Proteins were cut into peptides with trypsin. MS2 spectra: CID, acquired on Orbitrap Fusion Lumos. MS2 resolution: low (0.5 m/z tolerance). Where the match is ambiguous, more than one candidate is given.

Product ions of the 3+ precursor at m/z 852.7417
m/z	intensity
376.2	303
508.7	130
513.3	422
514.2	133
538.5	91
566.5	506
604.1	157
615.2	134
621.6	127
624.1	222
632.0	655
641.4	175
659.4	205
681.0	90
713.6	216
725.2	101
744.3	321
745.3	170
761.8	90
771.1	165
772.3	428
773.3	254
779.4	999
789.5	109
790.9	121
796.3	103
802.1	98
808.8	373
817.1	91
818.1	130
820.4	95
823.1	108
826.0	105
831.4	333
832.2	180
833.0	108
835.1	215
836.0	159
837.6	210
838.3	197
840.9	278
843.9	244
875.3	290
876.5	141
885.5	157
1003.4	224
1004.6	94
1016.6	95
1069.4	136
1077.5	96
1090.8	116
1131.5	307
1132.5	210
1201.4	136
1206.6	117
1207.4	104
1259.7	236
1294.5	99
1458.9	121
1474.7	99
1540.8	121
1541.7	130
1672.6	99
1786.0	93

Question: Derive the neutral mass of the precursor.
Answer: A neutral mass of 2555.203 Da follows from (m/z − 1.00728) × 3.

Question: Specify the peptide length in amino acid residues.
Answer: It contains 16 residues.

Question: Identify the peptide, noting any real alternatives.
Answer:
1. (+229.16)-EQQEMQQMYDMIMQHK(+229.16) - 0.99

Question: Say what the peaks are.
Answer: y1 376.2, y6++ 508.7, y2 513.3, y2 13C 514.2, y7++ or b7++ 566.5, b3 615.2, b8++ 632.0, y3 641.4, y9++ or b9++ 713.6, b4 744.3, b4 13C 745.3, b10-H2O++ 761.8, b10++ 771.1, y4 772.3, y4 13C 773.3, b5 875.3, b5 13C 876.5, y5 885.5, b6 1003.4, b6 13C 1004.6, y6 1016.6, y7 or b7 1131.5, y8 1294.5

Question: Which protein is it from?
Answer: SURP and G-patch domain-containing protein 1 (Sugp1, Q8CH02), residues 445 to 460.